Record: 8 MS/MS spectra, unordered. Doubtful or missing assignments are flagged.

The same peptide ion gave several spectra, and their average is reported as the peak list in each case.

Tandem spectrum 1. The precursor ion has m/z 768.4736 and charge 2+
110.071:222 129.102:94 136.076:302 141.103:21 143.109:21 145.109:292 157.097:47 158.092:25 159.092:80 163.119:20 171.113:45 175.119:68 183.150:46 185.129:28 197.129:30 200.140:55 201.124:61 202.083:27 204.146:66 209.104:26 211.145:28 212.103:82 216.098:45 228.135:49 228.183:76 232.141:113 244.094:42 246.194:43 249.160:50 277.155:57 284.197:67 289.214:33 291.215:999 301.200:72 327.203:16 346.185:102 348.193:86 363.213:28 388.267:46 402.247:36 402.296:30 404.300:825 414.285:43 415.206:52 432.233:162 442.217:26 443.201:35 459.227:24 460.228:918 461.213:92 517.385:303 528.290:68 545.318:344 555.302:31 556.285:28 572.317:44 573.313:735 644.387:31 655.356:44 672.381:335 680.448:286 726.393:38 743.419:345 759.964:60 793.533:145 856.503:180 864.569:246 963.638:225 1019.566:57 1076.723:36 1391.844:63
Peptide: (itraq4)-SNNIVALYILK(itraq4)
ID confidence: 99%
Modified residues: an iTRAQ 4-plex tag on the N-terminus and an iTRAQ 4-plex tag on K11
Monoisotopic mass: 1534.9326 Da
Order taken from the database: none
Assignments:
291.215  y1 +K(itraq4)
404.300  y2 +L
517.385  y3 +I
680.448  y4 +Y
793.533  y5 +L
864.569  y6 +A
963.638  y7 +V
1076.723  y8 +I
232.141  b1 +(itraq4)-S
346.185  b2 +N
460.228  b3 +N
573.313  b4 +I
672.381  b5 +V
743.419  b6 +A
856.503  b7 +L
1019.566  b8 +Y
442.217  b3-H2O
443.201  b3-NH3
555.302  b4-H2O
556.285  b4-NH3
655.356  b5-NH3
726.393  b6-NH3
204.146  a1
432.233  a3
545.318  a4
644.387  a5
759.964  prec-NH3²⁺
171.113  VA internal
185.129  AL internal
200.140  NI-CO internal
228.135  NI internal
249.160  LY-CO internal
277.155  LY internal
284.197  IVA internal
327.203  NIV internal
348.193  ALY internal
136.076  Imm-Y
145.109  intact tag

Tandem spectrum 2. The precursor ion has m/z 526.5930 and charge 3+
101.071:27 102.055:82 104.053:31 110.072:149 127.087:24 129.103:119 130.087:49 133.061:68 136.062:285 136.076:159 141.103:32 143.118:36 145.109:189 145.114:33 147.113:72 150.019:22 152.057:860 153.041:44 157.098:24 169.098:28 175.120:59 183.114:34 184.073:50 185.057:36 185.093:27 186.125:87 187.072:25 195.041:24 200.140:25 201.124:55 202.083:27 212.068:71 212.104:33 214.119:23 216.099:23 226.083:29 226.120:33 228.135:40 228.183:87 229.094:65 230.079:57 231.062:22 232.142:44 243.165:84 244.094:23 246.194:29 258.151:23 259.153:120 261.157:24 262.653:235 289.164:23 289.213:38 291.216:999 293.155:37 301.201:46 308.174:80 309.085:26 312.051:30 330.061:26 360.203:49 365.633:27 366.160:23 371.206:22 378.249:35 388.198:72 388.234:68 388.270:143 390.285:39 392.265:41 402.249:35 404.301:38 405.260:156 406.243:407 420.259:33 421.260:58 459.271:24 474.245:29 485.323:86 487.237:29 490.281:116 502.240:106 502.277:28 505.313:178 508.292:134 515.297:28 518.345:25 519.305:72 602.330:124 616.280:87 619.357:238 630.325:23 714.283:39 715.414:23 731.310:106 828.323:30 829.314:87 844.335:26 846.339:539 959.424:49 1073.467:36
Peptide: (itraq4)-NENNDDINVDK(itraq4)
ID confidence: 99%
Modified residues: an iTRAQ 4-plex tag on the N-terminus and an iTRAQ 4-plex tag on K11
Monoisotopic mass: 1576.7573 Da
Order taken from the database: none
Assignments:
291.216  y1 +K(itraq4)
406.243  y2 +D
505.313  y3 +V
619.357  y4 +N
259.153  b1 +(itraq4)-N
388.198  b2 +E
502.240  b3 +N
616.280  b4 +N
731.310  b5 +D
846.339  b6 +D
959.424  b7 +I
1073.467  b8 +N
388.234  y2-H2O
602.330  y4-NH3
715.414  y5-NH3
714.283  b5-NH3
828.323  b6-H2O
829.314  b6-NH3
360.203  a2
474.245  a3
102.055  Imm-E
145.109  intact tag

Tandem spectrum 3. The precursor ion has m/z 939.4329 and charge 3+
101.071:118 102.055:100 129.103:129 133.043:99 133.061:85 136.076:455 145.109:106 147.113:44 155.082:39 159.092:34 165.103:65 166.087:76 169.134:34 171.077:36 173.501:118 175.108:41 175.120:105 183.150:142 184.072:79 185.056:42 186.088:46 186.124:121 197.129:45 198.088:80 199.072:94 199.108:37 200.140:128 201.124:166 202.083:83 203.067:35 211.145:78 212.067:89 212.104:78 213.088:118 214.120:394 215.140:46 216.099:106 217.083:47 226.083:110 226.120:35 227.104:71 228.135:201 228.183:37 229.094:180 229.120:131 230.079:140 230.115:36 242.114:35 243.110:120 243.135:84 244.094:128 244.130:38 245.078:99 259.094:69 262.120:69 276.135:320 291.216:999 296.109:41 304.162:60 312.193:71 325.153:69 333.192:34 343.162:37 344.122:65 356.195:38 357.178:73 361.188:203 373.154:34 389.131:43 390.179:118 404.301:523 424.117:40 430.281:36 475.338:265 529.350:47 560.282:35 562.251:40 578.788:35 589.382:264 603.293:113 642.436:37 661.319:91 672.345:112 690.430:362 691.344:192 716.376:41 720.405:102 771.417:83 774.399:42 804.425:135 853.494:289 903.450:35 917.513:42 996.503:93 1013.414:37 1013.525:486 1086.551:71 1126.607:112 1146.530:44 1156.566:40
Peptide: (itraq4)-STTQEILEETQS(ph)VNEEIVEEER
ID confidence: 50%
Alternatives: (itraq4)-STTQEILEET(ph)QSVNEEIVEEER (40%)
Assignments (top candidate):
175.120  y1 +R
304.162  y2 +E
562.251  y4 +EE
661.319  y5 +V
774.399  y6 +I
903.450  y7 +E
1146.530  y9 +NE
333.192  b2 +(itraq4)-ST
691.344  b5 +TQE
804.425  b6 +I
917.513  b7 +L
101.071  Imm-Q
102.055  Imm-E
145.109  intact tag

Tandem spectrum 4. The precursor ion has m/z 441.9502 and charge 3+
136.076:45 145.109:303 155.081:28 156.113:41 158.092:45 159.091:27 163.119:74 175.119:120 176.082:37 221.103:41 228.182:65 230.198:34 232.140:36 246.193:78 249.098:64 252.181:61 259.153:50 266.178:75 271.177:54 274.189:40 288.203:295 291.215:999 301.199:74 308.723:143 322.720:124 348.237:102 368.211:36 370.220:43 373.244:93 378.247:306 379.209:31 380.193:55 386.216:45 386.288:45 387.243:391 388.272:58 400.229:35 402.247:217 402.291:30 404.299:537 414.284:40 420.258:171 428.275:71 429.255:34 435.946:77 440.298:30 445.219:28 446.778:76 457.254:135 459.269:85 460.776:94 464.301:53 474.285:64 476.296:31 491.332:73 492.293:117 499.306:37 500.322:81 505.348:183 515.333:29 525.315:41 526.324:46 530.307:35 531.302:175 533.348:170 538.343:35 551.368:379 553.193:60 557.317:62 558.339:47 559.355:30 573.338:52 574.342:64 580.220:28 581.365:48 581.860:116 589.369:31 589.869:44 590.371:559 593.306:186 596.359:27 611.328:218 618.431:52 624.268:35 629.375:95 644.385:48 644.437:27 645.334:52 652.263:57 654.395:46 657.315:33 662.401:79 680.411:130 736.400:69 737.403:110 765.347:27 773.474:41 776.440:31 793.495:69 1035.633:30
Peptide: (itraq4)-NK(itraq4)LEFLK(itraq4)
ID confidence: 99%
Modified residues: an iTRAQ 4-plex tag on the N-terminus, an iTRAQ 4-plex tag on K2 and an iTRAQ 4-plex tag on K7
Monoisotopic mass: 1322.8287 Da
Order taken from the database: none
Assignments:
291.215  y1 +K(itraq4)
404.299  y2 +L
551.368  y3 +F
680.411  y4 +E
793.495  y5 +L
533.348  y6²⁺ +K(itraq4)
259.153  b1 +(itraq4)-N
266.178  b2²⁺ +K(itraq4)
644.437  b3 +L
322.720  b3²⁺
773.474  b4 +E
387.243  b4²⁺
460.776  b5²⁺ +F
274.189  y1-NH3
386.288  y2-H2O
662.401  y4-H2O
435.946  prec-H2O³⁺
515.333  K(itraq4)LE internal
145.109  intact tag

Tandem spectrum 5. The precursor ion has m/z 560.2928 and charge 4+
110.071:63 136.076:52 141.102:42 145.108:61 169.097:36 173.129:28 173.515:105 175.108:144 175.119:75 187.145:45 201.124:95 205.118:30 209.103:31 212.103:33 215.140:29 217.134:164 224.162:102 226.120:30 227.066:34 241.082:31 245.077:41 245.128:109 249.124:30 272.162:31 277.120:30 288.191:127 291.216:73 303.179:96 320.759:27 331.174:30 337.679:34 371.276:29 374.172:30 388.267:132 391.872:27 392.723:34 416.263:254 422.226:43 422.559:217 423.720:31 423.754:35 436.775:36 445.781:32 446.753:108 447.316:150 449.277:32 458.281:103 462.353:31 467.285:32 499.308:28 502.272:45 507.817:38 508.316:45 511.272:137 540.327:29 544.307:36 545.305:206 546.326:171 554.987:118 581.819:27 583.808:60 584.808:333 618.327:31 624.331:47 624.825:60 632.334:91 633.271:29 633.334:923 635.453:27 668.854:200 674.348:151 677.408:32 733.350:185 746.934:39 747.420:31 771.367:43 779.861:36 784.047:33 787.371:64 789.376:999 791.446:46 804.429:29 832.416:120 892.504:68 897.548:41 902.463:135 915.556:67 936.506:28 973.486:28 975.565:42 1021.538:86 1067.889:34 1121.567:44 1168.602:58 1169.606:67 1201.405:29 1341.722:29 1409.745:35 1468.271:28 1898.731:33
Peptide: (itraq4)-SAIEEDIAPFETNTEK(itraq4)R
ID confidence: 99%
Modified residues: an iTRAQ 4-plex tag on the N-terminus and an iTRAQ 4-plex tag on K16
Monoisotopic mass: 2237.1419 Da
Order taken from the database: S1-A2, T14-E15
Assignments:
175.119  y1 +R
447.316  y2 +K(itraq4)
224.162  y2²⁺
677.408  y4 +TE
791.446  y5 +N
892.504  y6 +T
446.753  y6²⁺
1021.538  y7 +E
511.272  y7²⁺
1168.602  y8 +F
584.808  y8²⁺
633.334  y9²⁺ +P
422.559  y9³⁺
668.854  y10²⁺ +A
303.179  b2 +(itraq4)-SA
416.263  b3 +I
545.305  b4 +E
674.348  b5 +E
789.376  b6 +D
902.463  b7 +I
502.272  y7-H2O²⁺
624.331  y9-H2O²⁺
624.825  y9-NH3²⁺
771.367  b6-H2O
388.267  a3
141.102  AP-CO internal
169.097  AP internal
217.134  PF-CO internal
227.066  ED-H2O internal
245.077  ED internal
245.128  PF internal
249.124  FE-CO internal
277.120  FE internal
374.172  PFE internal
145.108  intact tag
1169.606  y8+i

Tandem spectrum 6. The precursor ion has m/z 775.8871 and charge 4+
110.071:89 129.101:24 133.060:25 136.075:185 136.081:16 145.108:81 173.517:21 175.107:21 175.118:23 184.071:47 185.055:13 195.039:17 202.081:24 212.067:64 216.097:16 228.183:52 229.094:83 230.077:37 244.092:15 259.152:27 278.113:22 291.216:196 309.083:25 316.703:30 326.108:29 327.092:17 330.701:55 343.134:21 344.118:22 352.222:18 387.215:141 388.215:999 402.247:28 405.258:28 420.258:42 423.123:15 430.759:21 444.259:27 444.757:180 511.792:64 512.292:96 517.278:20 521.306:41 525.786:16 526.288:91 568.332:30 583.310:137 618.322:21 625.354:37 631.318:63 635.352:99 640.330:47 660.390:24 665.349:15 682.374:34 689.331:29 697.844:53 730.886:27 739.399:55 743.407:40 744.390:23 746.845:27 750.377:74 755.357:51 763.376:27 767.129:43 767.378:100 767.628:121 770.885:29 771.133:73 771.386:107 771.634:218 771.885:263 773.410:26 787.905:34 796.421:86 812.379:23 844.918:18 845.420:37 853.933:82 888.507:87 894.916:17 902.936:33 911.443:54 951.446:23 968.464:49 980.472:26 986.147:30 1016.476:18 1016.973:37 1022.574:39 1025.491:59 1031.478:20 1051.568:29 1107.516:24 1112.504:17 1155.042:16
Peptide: (itraq4)-NK(itraq4)EDIYNNDDNNNNIK(itraq4)DNTEK(itraq4)
ID confidence: 99%
Modified residues: an iTRAQ 4-plex tag on the N-terminus, an iTRAQ 4-plex tag on K2, an iTRAQ 4-plex tag on K16 and an iTRAQ 4-plex tag on K21
Monoisotopic mass: 3099.5192 Da
Order taken from the database: K2-E3
Assignments:
291.216  y1 +K(itraq4)
420.258  y2 +E
521.306  y3 +T
635.352  y4 +N
750.377  y5 +D
1022.574  y6 +K(itraq4)
511.792  y6²⁺
568.332  y7²⁺ +I
625.354  y8²⁺ +N
682.374  y9²⁺ +N
739.399  y10²⁺ +N
796.421  y11²⁺ +N
853.933  y12²⁺ +D
911.443  y13²⁺ +D
968.464  y14²⁺ +N
1025.491  y15²⁺ +N
259.152  b1 +(itraq4)-N
660.390  b3 +K(itraq4)E
330.701  b3²⁺
388.215  b4²⁺ +D
888.507  b5 +I
444.757  b5²⁺
1051.568  b6 +Y
526.288  b6²⁺
583.310  b7²⁺ +N
640.330  b8²⁺ +N
697.844  b9²⁺ +D
755.357  b10²⁺ +D
812.379  b11²⁺ +N
402.247  y2-H2O
618.322  y4-NH3
730.886  y10-NH3²⁺
787.905  y11-NH3²⁺
844.918  y12-H2O²⁺
845.420  y12-NH3²⁺
902.936  y13-NH3²⁺
1016.476  y15-H2O²⁺
1016.973  y15-NH3²⁺
1155.042  y17-NH3²⁺
517.278  b6-H2O²⁺
631.318  b8-H2O²⁺
689.331  b9-NH3²⁺
746.845  b10-NH3²⁺
1031.478  b15-NH3²⁺
771.386  prec-H2O⁴⁺
771.634  prec-NH3⁴⁺
202.081  ND-CO internal
216.097  NT internal
229.094  NN internal
230.077  ND internal
278.113  YN internal
343.134  NNN internal
344.118  NND internal
136.075  Imm-Y
145.108  intact tag
771.885  prec-NH3⁴⁺+i

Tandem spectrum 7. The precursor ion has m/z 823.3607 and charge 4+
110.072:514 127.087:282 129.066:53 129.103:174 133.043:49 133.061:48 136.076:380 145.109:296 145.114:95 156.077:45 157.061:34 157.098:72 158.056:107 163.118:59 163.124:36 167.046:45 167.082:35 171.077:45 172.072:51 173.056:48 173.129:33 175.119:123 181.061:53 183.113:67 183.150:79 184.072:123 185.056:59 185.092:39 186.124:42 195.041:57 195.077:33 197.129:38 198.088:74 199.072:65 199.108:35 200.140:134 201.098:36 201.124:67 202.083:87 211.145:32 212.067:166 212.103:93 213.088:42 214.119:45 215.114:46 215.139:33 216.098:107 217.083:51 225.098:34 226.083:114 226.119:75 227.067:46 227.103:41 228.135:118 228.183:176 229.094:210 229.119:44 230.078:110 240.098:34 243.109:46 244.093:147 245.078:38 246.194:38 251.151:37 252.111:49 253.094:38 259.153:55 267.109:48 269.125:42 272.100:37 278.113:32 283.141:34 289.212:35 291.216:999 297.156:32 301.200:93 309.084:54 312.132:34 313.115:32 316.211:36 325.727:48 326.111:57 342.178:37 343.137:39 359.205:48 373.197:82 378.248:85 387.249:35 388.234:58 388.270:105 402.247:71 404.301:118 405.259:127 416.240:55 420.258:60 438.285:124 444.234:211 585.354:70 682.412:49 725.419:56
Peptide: (itraq4)-NNAINNNNNDDNDDDRFNENNDFFK(itraq4)
ID confidence: 90%
Modified residues: an iTRAQ 4-plex tag on the N-terminus and an iTRAQ 4-plex tag on K25
Monoisotopic mass: 3289.4136 Da
Order taken from the database: I4-D22
Assignments:
291.216  y1 +K(itraq4)
438.285  y2 +F
585.354  y3 +F
259.153  b1 +(itraq4)-N
373.197  b2 +N
444.234  b3 +A
342.178  y4-NH3²⁺
416.240  a3
145.109  intact tag

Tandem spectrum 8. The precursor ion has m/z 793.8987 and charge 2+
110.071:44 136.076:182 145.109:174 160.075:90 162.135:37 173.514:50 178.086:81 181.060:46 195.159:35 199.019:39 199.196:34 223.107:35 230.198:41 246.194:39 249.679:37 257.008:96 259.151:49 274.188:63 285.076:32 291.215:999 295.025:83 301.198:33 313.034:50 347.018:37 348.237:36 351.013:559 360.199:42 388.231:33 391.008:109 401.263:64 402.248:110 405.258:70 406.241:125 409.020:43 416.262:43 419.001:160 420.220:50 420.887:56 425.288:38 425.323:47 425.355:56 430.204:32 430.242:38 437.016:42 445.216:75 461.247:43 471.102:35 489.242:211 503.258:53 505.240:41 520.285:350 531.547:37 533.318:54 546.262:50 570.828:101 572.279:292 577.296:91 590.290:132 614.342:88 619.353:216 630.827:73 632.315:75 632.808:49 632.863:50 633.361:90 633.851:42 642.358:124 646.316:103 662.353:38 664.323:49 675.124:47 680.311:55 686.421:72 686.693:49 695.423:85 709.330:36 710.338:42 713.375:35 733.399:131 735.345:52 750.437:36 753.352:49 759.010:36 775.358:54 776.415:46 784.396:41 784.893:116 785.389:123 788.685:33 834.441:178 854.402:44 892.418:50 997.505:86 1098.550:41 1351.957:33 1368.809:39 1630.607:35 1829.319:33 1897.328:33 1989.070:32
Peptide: (itraq4)-NTETYTNVNDK(itraq4)
ID confidence: 99%
Modified residues: an iTRAQ 4-plex tag on the N-terminus and an iTRAQ 4-plex tag on K11
Monoisotopic mass: 1585.7827 Da
Order taken from the database: none
Assignments:
291.215  y1 +K(itraq4)
406.241  y2 +D
520.285  y3 +N
619.353  y4 +V
733.399  y5 +N
834.441  y6 +T
997.505  y7 +Y
1098.550  y8 +T
259.151  b1 +(itraq4)-N
360.199  b2 +T
489.242  b3 +E
590.290  b4 +T
753.352  b5 +Y
854.402  b6 +T
274.188  y1-NH3
388.231  y2-H2O
503.258  y3-NH3
572.279  b4-H2O
735.345  b5-H2O
461.247  a3
784.893  prec-H2O²⁺
785.389  prec-NH3²⁺
136.076  Imm-Y
145.109  intact tag

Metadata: Organism of origin: Plasmodium falciparum. Fragmentation method: HCD.